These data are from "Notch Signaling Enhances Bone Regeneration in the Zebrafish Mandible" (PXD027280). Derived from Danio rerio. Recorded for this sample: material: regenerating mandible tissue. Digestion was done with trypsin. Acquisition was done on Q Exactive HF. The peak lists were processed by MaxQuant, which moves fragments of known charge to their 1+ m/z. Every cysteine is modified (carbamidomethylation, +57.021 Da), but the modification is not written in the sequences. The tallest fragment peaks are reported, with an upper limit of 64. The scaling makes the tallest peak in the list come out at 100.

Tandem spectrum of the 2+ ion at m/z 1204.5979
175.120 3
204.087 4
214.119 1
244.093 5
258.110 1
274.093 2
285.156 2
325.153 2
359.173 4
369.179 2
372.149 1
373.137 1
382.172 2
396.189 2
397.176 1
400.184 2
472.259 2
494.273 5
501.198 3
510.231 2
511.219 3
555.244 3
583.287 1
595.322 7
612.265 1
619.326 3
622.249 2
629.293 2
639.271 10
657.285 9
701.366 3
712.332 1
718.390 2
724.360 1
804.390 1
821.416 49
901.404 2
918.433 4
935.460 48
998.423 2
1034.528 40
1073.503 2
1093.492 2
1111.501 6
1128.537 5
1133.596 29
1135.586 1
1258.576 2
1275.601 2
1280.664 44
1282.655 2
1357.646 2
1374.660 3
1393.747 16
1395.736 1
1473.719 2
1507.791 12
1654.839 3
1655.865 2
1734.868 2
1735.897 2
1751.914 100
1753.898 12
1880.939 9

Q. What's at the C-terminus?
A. Arginine, written R.

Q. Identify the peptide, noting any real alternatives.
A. {"GVGADQEPFNLFVVNPETGYVR": 0.99}

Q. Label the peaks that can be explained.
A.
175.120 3 y1
204.087 4 none
214.119 1 b3
244.093 5 internal DQ
258.110 1 internal QE
274.093 2 none
285.156 2 b4
325.153 2 none
359.173 4 internal PFN
369.179 2 none
372.149 1 internal GADQ
373.137 1 internal DQE
382.172 2 b5-H2O
396.189 2 none
397.176 1 none
400.184 2 b5
472.259 2 internal PFNL
494.273 5 y4
501.198 3 none
510.231 2 b6-H2O
511.219 3 b6-NH3
555.244 3 none
583.287 1 none
595.322 7 y5
612.265 1 none
619.326 3 internal PFNLF
622.249 2 none
629.293 2 a7
639.271 10 b7-H2O
657.285 9 b7
701.366 3 none
712.332 1 none
718.390 2 internal PFNLFV
724.360 1 y6
804.390 1 y7-NH3
821.416 49 y7
901.404 2 b9
918.433 4 y8-NH3
935.460 48 y8
998.423 2 b10-NH3
1034.528 40 y9
1073.503 2 none
1093.492 2 none
1111.501 6 b11-NH3
1128.537 5 b11
1133.596 29 y10
1135.586 1 none
1258.576 2 b12-NH3
1275.601 2 b12
1280.664 44 y11
1282.655 2 none
1357.646 2 b13-NH3
1374.660 3 b13
1393.747 16 y12
1395.736 1 none
1473.719 2 none
1507.791 12 y13
1654.839 3 none
1655.865 2 none
1734.868 2 none
1735.897 2 none
1751.914 100 y15
1753.898 12 none
1880.939 9 none

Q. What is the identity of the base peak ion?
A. The peak at m/z 1751.914 is y15: the last 15 residues (PFNLFVVNPETGYVR), charge 1+.

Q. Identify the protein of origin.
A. Desmoglein-2.1 (dsg2.1, H2EQR6), residues 80 to 101.

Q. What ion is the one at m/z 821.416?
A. You are looking at y7 at m/z 821.416, which corresponds to the last 7 residues (PETGYVR), charge 1+.